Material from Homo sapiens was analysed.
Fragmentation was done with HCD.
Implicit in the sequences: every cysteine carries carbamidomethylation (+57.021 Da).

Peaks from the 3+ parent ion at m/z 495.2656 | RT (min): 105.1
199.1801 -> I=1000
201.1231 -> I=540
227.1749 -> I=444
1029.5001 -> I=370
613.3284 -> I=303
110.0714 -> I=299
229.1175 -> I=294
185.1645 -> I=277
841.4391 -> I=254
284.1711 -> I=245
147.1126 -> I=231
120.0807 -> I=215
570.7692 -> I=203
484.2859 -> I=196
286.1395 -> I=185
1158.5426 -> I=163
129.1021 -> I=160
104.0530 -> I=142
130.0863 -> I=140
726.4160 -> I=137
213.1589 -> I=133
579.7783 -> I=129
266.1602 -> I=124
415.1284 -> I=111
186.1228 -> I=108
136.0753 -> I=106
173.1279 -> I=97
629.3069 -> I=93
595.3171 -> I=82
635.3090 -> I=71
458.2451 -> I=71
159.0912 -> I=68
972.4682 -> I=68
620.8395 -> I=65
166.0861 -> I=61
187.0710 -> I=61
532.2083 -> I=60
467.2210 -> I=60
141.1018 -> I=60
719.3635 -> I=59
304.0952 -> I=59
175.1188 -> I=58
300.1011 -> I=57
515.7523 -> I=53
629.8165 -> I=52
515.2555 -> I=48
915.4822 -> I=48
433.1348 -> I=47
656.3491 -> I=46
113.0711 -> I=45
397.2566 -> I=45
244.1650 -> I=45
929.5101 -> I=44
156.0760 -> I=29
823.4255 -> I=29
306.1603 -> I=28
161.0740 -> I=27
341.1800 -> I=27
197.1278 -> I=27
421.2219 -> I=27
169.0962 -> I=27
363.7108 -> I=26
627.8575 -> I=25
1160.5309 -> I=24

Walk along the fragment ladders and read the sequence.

For precursor m/z 495.2656 and charge 3+: neutral mass 1482.775 Da.

The y series is read from the C-terminus and starts from water plus a proton (19.018):
y1 147.1126: +128.0948 = K
y2 284.1711: +137.0585 = H
y3 397.2566: +113.0855 = L/I
y4 484.2859: +87.0293 = S
y5 613.3284: +129.0425 = E
y6 726.4160: +113.0876 = L/I
y7 841.4391: +115.0231 = D
y8 972.4682: +131.0291 = M
y9 1029.5001: +57.0319 = G
y10 1158.5426: +129.0425 = E
Remainder from the last y ion to MH+: 325.24 = a gap of unknown composition

These singly charged ions give only part of the sequence: (325.24 Da)EGMDLESLHK. Read L as L or I.

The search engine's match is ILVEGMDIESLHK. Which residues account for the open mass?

- ILV: calculated 325.237, observed 325.24
Calculated mass 1482.775 Da; observed 1482.775 Da.

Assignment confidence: 99%
Peak assignments: 104.0530 is imm M; 110.0714 is imm H; 129.1021 is y1-H2O; 130.0863 is y1-NH3; 147.1126 is y1; 173.1279 is internal-SL-CO; 185.1645 is internal-LV-CO; 187.0710 is internal-EG; 199.1801 is a2; 201.1231 is internal-SL; 213.1589 is internal-LV; 227.1749 is b2; 229.1175 is internal-VE; 266.1602 is y2-H2O; 284.1711 is y2; 286.1395 is internal-VEG; 304.0952 is internal-GMD; 363.7108 is y6 2+; 397.2566 is y3; 421.2219 is y7 2+; 433.1348 is internal-EGMD; 467.2210 is internal-ESLH; 484.2859 is y4; 515.2555 is y9 2+; 515.7523 is y9 2+ M+1; 570.7692 is y10-H2O 2+; 579.7783 is y10 2+; 595.3171 is y5-H2O; 613.3284 is y5; 629.3069 is y11 2+; 726.4160 is y6; 823.4255 is y7-H2O; 841.4391 is y7; 972.4682 is y8; 1029.5001 is y9; 1158.5426 is y10